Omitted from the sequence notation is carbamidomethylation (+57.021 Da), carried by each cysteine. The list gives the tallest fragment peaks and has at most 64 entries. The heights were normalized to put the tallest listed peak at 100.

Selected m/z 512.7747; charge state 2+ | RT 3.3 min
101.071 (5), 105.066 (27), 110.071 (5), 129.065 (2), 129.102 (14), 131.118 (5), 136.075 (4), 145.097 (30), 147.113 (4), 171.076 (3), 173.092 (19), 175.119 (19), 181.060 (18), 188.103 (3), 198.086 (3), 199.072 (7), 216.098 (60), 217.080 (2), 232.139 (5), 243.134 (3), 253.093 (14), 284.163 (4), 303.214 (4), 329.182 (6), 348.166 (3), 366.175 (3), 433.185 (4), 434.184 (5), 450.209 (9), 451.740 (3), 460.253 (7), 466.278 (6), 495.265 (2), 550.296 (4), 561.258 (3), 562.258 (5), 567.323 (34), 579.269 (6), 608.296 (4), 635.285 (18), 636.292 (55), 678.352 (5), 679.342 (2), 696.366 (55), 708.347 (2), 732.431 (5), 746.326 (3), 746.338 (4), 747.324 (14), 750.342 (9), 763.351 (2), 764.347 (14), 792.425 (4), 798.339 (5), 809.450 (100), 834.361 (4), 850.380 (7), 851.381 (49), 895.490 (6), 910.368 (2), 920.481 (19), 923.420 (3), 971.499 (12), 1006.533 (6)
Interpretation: SQLETYKR
Certainty: 99%
Modifications: none
Chemical formula: C44H73N13O15
Monoisotopic mass: 1023.5349 Da
Mass error: -0.1 ppm
Share of listed intensity explained: 46%
Cleavages seen: 6 of 7
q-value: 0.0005
Precursor neutral mass: 1023.535 Da
Fragment matches: 101.071 (Q immonium), 136.075 (Y immonium), 175.119 (y1), 188.103 (a2), 198.086 (b2-H2O), 199.072 (b2-NH3), 216.098 (b2), 243.134 (int. LE), 284.163 (y4 2+), 303.214 (y2), 329.182 (b3), 460.253 (y7-H2O 2+), 466.278 (y3), 550.296 (y4-NH3), 567.323 (y4), 678.352 (y5-H2O), 679.342 (y5-NH3), 696.366 (y5), 792.425 (y6-NH3), 809.450 (y6), 920.481 (y7-NH3)

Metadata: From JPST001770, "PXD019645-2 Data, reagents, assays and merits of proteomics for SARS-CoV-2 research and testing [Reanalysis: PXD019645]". Cleavage enzyme: trypsin. Acquisition instrument: Orbitrap Fusion Lumos.